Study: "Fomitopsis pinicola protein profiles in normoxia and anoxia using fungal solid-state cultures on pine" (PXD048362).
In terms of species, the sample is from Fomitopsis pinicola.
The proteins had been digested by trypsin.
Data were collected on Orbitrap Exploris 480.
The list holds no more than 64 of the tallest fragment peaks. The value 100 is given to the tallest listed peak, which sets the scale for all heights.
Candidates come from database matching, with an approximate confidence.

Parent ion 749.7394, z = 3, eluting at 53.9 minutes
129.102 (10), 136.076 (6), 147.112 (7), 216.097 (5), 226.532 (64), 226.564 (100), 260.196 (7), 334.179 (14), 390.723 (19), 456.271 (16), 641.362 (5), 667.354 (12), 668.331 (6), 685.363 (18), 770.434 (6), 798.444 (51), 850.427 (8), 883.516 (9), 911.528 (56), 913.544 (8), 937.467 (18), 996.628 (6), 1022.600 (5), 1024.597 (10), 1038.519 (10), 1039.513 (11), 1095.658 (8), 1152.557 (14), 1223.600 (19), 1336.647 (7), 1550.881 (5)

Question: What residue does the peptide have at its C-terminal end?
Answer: Lysine [K].

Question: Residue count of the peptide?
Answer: Peptide length = 20 residues.

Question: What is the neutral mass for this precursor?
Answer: Subtract 1.00728 from the m/z and multiply the result by 3: 2246.196 Da.

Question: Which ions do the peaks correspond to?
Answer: 147.112 y1 | 260.196 y2 | 850.427 y7 | 937.467 y8 | 1038.519 y9 | 1152.557 y10 | 1223.600 y11 | 685.363 b6 | 798.444 b7 | 911.528 b8 | 456.271 b8 2+ | 1024.597 b9 | 1095.658 b10 | 129.102 y1-H2O | 667.354 b6-H2O | 668.331 b6-NH3 | 334.179 b6-H2O 2+ | 390.723 b7-H2O 2+ | 216.097 int NT | 1039.513 y9 isotope

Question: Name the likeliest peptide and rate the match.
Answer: RLENATILIANTSMDTDKIK
Confidence: very high, 99%

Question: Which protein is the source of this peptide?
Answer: CCT-beta (FOMPIDRAFT_1169112, S8EZH2, Fomitopsis schrenkii), residues 224 to 243.

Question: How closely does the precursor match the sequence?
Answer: Using the theoretical m/z of 749.7386, one obtains an error of +1.0 ppm.